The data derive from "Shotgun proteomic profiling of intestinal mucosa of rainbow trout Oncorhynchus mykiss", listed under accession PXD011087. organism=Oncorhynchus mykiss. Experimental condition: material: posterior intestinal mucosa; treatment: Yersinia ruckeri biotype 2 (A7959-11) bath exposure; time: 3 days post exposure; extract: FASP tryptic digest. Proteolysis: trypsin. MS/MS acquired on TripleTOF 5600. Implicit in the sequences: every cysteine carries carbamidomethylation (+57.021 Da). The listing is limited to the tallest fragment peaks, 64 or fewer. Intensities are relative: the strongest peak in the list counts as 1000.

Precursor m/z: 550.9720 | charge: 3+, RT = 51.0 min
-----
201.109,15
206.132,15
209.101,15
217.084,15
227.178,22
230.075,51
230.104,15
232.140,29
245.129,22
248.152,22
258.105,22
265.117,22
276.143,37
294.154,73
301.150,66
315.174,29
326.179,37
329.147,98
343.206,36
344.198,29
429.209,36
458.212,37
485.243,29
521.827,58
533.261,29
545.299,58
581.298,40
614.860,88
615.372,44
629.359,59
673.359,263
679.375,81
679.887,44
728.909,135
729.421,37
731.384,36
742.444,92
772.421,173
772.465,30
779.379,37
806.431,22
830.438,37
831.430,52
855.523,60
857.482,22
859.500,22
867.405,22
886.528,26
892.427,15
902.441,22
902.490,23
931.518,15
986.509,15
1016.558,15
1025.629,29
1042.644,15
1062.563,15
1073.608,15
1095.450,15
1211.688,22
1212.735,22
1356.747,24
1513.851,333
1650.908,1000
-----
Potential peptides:
#1 HGVEGEGIILFRPAR | confident
Mods: none | Elemental formula: C74H119N23O20 | Theoretical neutral mass: 1649.9002 Da | Mass error: -3.6 ppm | Share of listed intensity explained: 33% | Backbone bonds with an ion: 7 of 14 | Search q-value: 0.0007 | Measured neutral mass: 1649.894 Da
Matched peaks: 1513.851 is y14+, 728.909 is y13++, 742.444 is y6-NH3+, 614.860 is y11++, 679.375 is y12++, 294.154 is b3+, 855.523 is y7-NH3+, 629.359 is y5-NH3+, 545.299 is precursor-NH3+++, 521.827 is y9++, 779.379 is b8+, 276.143 is b3-H2O+, 326.179 is y3-NH3+, 343.206 is y3+, 315.174 is y5-NH3++, 1025.629 is y9-NH3+, 1211.688 is y11-NH3+, 1042.644 is y9+